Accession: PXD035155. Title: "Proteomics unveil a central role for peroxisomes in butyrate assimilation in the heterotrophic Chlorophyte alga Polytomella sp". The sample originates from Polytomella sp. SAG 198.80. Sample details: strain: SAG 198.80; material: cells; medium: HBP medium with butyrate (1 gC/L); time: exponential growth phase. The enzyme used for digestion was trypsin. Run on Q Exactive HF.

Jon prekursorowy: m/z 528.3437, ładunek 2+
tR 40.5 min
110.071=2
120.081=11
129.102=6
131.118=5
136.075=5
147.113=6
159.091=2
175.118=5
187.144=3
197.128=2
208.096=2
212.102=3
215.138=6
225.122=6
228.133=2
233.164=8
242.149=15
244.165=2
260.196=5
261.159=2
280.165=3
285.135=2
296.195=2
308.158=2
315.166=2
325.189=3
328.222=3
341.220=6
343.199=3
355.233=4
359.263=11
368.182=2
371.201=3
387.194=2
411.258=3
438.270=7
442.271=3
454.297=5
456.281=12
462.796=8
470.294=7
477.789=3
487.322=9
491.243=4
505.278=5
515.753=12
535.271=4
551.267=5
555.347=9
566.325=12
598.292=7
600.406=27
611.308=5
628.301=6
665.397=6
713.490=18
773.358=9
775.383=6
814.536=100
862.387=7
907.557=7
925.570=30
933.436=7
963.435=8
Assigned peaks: 129.102 y1-H2O | 147.113 y1 | 187.144 int(TL-CO) | 197.128 int(TL-H2O) | 215.138 int(TL) | 225.122 b2-NH3 | 228.133 int(QV) | 242.149 b2 | 244.165 y4(2+) | 260.196 y2 | 325.189 b3-H2O | 328.222 int(TLL) | 341.220 int(LQV) | 343.199 b3 | 355.233 int(LLQ) | 359.263 y3 | 438.270 b4-H2O | 456.281 b4 | 462.796 y8-H2O(2+) | 470.294 y4-NH3 | 487.322 y4 | 600.406 y5 | 713.490 y6 | 814.536 y7 | 925.570 y8-NH3
Peptide candidates:
1. IQTLLQVLK	firm, 99%
Molecular formula: C49H90N12O13
Precursor error: -2.1 ppm
Bonds covered: 7 of 8
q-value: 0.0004
Observed mass: 1054.673 Da
Order taken from the database: I1-Q2